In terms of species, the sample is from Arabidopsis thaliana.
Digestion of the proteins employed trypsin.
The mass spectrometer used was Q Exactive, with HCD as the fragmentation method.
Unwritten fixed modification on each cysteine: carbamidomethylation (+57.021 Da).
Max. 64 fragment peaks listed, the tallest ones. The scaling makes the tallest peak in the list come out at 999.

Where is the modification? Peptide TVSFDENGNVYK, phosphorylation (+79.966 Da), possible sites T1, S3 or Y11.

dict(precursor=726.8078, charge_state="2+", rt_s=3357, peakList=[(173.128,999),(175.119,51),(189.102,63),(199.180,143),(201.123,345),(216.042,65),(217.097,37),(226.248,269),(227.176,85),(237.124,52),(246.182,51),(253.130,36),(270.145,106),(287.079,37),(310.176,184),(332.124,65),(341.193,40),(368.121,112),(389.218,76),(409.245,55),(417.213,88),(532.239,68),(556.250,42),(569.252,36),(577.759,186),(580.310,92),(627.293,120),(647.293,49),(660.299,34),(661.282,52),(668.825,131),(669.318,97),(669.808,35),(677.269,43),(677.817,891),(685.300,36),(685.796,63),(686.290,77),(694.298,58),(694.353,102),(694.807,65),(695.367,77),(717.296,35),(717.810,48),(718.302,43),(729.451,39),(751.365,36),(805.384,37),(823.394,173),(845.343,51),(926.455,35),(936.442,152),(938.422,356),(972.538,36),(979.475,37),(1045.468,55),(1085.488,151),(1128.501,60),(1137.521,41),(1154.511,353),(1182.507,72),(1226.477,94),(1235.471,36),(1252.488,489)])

The modification is assigned to S3: TVS(ph)FDENGNVYK. ion(s): b2 at 201.123 and y10 at 1252.488 | fits: S3 | does not fit: T1. The modification must be on S3, not on Y11, to fit y2 at 310.176, y7 at 823.394 and y8 at 938.422.

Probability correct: 0.99
Peak labels: 310.176 y2 | 409.245 y3 | 580.310 y5 | 694.353 y6 | 823.394 y7 | 938.422 y8 | 1085.488 y9 | 1252.488 y10 | 201.123 b2 | 368.121 b3 | 805.384 y7-H2O | 1154.511 y10-H3PO4 | 1235.471 y10-NH3 | 577.759 y10-H3PO4^2 | 627.293 y11-H3PO4^2 | 270.145 b3-H3PO4 | 417.213 b4-H3PO4 | 532.239 b5-H3PO4 | 661.282 b6-H3PO4 | 1045.468 b10-H3PO4 | 173.128 a2 | 677.817 p-H3PO4^2